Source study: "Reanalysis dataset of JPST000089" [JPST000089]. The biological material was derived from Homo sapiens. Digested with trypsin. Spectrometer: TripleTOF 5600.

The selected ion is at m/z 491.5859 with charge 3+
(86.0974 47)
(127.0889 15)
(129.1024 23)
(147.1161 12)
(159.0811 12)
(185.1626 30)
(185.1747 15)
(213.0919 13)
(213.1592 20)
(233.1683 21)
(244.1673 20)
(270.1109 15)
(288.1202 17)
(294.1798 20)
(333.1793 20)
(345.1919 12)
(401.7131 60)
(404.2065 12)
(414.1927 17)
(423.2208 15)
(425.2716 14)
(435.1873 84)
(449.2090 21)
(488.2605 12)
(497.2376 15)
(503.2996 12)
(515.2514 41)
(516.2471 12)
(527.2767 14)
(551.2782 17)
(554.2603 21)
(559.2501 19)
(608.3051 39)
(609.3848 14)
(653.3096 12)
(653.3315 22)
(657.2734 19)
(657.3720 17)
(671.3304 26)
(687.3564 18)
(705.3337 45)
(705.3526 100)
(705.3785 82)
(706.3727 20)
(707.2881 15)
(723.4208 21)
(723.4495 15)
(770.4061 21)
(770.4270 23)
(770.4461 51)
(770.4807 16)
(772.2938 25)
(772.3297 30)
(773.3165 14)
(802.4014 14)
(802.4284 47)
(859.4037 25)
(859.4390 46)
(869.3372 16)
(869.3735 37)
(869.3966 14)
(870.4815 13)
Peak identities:
129.1024	y(1)-H2O
147.1161	y(1)
159.0811	b(2)
270.1109	b(3)-H2O
288.1202	b(3)
333.1793	y(3)
401.7131	y(8) 2+
404.2065	y(4)
497.2376	b(6)-H2O
515.2514	b(6)
516.2471	b(6) M+1
551.2782	y(5)
559.2501	internal-PGFAGE
608.3051	y(6)
653.3315	b(8)-H2O
671.3304	b(8)
687.3564	y(7)-H2O
705.3526	y(7)
802.4014	y(8)
859.4390	y(9)
Peptide call: TGEVGAVGPPGFAGEK (prob. 0.99)
Mods: none
Molecular formula: C65H101N17O22
Error: +3.5 ppm
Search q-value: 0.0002
Protein: Collagen alpha-2(I) chain (COL1A2, P08123)
Species: Homo sapiens